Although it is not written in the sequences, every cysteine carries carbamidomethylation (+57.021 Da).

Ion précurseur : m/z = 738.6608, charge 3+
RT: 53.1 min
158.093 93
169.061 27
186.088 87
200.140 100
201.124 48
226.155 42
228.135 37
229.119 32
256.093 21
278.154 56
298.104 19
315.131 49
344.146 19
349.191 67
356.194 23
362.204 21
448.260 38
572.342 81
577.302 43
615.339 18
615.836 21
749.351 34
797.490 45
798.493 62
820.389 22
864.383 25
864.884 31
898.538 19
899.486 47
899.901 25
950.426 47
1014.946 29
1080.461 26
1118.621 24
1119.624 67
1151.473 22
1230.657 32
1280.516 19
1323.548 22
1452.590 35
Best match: NAETASGERYADEAGN(deam)EVAMK, 98%
Modified residues: deamidation on N16
Bonds covered: 10 of 20
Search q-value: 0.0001
Source protein: C-type lysozyme inhibitor domain-containing protein (HMPREF0397_2051, D5RFR6)
Neutral mass: 2212.961 Da
Interpreted peaks: a2 at 158.093, b2 at 186.088, y3 at 349.191, y2 at 278.154, b3 at 315.131, int(EV-CO) at 201.124, y18²⁺ at 950.426, y5 at 577.302, y4 at 448.260, y7 at 749.351, int(EV) at 229.119, y16²⁺ iso1 at 864.884, y19²⁺ at 1014.946, b2-NH3 at 169.061, y16²⁺ at 864.383, y17²⁺ at 899.901, y8 at 820.389, int(N(deam)EV) at 344.146, b3-NH3 at 298.104

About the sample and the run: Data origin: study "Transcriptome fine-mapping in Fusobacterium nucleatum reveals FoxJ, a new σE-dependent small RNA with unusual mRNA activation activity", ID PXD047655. Organism(s): Fusobacterium nucleatum subsp. nucleatum ATCC 23726. Conditions of this sample: strain: ATCC 23726; material: cells; genome: NZ_CP028109.1. Protein cleavage by trypsin. The spectra come from Orbitrap Fusion, and fragmentation was by HCD.